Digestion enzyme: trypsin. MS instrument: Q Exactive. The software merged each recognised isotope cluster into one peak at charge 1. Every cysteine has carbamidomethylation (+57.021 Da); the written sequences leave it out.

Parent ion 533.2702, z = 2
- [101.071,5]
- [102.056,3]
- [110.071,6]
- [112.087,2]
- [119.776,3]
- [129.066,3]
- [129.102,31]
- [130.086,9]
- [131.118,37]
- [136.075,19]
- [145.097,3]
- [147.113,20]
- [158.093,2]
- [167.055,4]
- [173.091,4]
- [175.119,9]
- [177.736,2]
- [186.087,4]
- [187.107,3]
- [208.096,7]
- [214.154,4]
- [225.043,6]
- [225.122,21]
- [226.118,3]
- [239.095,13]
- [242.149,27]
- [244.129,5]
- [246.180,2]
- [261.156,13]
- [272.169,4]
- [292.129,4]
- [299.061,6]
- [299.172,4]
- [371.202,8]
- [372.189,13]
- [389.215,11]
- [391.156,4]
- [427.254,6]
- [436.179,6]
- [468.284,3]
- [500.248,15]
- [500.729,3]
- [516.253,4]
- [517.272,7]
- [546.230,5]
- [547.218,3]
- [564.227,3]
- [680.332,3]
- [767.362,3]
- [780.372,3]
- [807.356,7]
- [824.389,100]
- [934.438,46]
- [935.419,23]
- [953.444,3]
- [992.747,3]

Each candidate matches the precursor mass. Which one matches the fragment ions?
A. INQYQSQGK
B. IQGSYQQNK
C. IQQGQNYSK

Choice B, IQGSYQQNK. The b and y ion matches total 1 for A, 9 for B and 3 for C.

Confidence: 99%
Ion assignments:
imm Q: 101.071
y1-H2O: 129.102
y1-NH3: 130.086
imm Y: 136.075
y1: 147.113
internal-QG-CO: 158.093
internal-QG: 186.087
a2: 214.154
b2-NH3: 225.122
b2: 242.149
y2-NH3: 244.129
y2: 261.156
internal-YQ: 292.129
b3: 299.172
y3-H2O: 371.202
y3-NH3: 372.189
y3: 389.215
internal-QGSY: 436.179
y4-NH3: 500.248
y4: 517.272
y5: 680.332
y6: 767.362
y7-NH3: 807.356
y7: 824.389
y8-H2O: 934.438
y8-NH3: 935.419